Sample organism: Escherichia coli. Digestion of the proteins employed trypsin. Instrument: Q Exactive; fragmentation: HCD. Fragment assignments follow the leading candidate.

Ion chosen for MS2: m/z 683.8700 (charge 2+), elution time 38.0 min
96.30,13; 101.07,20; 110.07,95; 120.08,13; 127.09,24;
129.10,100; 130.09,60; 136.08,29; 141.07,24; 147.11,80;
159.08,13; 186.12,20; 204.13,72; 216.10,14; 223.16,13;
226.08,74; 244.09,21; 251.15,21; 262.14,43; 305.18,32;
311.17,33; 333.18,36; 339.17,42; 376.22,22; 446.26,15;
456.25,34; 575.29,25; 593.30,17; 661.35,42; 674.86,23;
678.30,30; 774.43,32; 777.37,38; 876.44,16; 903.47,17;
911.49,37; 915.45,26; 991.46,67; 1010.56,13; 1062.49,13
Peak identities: [(147.11, "y1"), (262.14, "y2"), (333.18, "y3"), (446.26, "y4"), (661.35, "y6"), (774.43, "y7"), (911.49, "y8"), (1010.56, "y9"), (244.09, "b2"), (593.30, "b5"), (129.10, "y1-H2O"), (130.09, "y1-NH3"), (226.08, "b2-H2O"), (339.17, "b3-H2O"), (575.29, "b5-H2O"), (903.47, "b8-H2O"), (159.08, "a1"), (216.10, "a2"), (674.86, "precursor-H2O++"), (223.16, "HI-CO internal"), (251.15, "HI internal"), (101.07, "imm. Q"), (110.07, "imm. H")]
Peptide matches:
#1 E(+57.02)GLVHISQIADK 0.30
#2 (+57.02)-EGLVHISQIADK 0.25
Measured neutral mass: 1365.725 Da